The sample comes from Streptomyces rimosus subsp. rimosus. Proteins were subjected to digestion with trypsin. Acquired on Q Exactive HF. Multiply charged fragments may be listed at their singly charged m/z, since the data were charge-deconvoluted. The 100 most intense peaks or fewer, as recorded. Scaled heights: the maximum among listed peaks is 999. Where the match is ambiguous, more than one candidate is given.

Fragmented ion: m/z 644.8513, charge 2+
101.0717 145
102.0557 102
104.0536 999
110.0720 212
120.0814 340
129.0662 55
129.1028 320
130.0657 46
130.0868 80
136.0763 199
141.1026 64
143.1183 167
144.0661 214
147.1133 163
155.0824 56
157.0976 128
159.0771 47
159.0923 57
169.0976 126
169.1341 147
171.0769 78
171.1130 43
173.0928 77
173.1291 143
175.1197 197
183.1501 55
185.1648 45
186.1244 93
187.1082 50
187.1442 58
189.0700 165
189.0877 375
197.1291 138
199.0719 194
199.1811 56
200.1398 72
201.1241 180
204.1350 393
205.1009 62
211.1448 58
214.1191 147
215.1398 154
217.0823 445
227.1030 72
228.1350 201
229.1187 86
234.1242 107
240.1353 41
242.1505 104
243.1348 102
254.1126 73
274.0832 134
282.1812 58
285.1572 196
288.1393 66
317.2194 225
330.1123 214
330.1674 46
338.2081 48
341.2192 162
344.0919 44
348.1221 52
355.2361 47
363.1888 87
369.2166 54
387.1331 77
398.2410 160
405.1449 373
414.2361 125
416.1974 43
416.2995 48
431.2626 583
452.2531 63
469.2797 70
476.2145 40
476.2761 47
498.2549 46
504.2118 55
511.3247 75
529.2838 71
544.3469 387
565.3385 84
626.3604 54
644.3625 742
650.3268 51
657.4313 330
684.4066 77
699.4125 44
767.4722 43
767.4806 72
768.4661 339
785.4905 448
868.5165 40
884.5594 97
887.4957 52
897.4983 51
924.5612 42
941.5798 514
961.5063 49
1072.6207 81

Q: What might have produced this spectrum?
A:
- DTMGVQLINLGK	confident, 99%

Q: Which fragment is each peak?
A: Q immonium 101.07 | M immonium 104.05 | y(1)-H2O 129.10 | y(1)-NH3 130.09 | internal-LG-CO 143.12 | y(1) 147.11 | internal-GV 157.10 | internal-LG 171.11 | y(2)-H2O 186.12 | y(2)-NH3 187.11 | internal-MG 189.07 | a(2) 189.09 | b(2)-H2O 199.07 | internal-VQ-CO 200.14 | y(2) 204.14 | b(2) 217.08 | internal-VQ 228.14 | internal-QL 242.15 | internal-GVQ 285.16 | internal-MGV 288.14 | y(3) 317.22 | b(3)-H2O 330.11 | internal-VQL 341.22 | b(3) 348.12 | internal-QLI 355.24 | b(4)-H2O 387.13 | internal-GVQL 398.24 | b(4) 405.14 | y(4)-NH3 414.24 | internal-MGVQ 416.20 | y(4) 431.26 | internal-QLIN 469.28 | b(5) 504.21 | y(5) 544.35 | y(6) 657.43 | y(7)-NH3 768.47 | y(7) 785.49 | y(8) 884.56 | y(9)-NH3 924.56 | y(9) 941.58 | y(10) 1072.62

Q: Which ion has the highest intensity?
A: m/z 104.0536: M immonium, the immonium ion of methionine.